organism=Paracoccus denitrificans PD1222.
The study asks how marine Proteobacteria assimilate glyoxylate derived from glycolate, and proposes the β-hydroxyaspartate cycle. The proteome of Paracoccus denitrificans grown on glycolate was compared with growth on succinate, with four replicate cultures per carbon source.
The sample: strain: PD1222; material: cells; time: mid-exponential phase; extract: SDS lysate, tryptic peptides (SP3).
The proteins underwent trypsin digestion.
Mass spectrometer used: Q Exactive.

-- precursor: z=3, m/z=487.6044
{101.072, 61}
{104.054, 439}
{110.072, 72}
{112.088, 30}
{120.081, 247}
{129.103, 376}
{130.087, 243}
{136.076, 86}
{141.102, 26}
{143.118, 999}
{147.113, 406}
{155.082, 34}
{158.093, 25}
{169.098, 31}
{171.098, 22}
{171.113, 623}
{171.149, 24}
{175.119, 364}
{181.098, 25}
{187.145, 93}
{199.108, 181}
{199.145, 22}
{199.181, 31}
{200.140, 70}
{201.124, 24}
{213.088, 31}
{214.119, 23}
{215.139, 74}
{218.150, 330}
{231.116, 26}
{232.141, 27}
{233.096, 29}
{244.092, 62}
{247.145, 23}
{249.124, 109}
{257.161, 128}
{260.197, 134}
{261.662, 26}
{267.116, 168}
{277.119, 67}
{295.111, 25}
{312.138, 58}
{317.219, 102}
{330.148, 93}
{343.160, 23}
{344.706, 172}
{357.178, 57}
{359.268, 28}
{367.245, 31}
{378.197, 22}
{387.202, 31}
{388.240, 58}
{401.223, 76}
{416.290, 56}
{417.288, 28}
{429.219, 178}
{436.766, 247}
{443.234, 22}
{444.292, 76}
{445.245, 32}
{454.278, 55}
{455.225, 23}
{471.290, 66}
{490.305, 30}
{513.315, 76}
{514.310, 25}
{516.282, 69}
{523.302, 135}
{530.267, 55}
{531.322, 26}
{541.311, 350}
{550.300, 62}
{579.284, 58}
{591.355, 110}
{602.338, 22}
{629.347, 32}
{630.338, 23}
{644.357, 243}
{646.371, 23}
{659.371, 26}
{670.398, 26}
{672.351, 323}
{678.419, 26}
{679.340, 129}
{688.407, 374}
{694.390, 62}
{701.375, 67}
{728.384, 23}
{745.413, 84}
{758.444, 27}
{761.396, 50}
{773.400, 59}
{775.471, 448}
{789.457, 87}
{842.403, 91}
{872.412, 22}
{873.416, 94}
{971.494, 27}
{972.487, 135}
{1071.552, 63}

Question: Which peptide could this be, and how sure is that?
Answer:
1) RPLSSMTPTMVLK: confident

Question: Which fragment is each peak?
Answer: y1 (147.113), y2 (260.197), y3 (359.268), y4 (490.305), y5 (591.355), y6 (688.407), y6++ (344.706), y7 (789.457), b3 (367.245), b4 (454.278), b5 (541.311), b6 (672.351), b7 (773.400), b7++ (387.202), b9 (971.494), y1-H2O (129.103), y1-NH3 (130.087), y6-H2O (670.398), b3-H2O++ (175.119), b5-H2O (523.302), b7-H2O++ (378.197), a5 (513.315), a6 (644.357), internal-MTP-H2O (312.138), internal-MTP (330.148), internal-PTMV (429.219), internal-TMVL (445.245), imm(M) (104.054), imm(R-NH3) (112.088)

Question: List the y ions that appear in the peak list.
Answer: y1, y2, y3, y4, y5, y6 and y7.

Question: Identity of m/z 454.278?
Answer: m/z 454.278 is identified as b4, representing the first 4 residues (RPLS), charge 1+.